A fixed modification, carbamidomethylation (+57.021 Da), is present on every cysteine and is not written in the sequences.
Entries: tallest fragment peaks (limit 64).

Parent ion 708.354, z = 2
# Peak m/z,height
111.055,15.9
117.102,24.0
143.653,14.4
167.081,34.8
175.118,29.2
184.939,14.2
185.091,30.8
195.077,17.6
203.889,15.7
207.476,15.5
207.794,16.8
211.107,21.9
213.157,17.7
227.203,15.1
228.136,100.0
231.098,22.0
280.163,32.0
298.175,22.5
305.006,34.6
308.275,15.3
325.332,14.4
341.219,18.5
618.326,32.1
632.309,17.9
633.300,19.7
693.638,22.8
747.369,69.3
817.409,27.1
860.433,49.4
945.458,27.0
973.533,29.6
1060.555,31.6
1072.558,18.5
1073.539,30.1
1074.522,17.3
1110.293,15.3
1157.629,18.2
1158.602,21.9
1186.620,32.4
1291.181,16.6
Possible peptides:
  EEPSLIEINSER - secure, 99%
Bond coverage: 7 of 11
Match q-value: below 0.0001
Source protein: Small ribosomal subunit protein bS16 (rpsP, P9WH53)
Location: 44-55
What each peak is: 175.118 y1; 231.098 a2; 298.175 internal PSL; 618.326 y5; 747.369 y6; 860.433 y7; 973.533 y8; 1060.555 y9; 1157.629 y10

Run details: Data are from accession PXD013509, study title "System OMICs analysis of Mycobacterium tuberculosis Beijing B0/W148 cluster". Source species: Mycobacterium tuberculosis. The protease used was trypsin. Recorded on Q Exactive.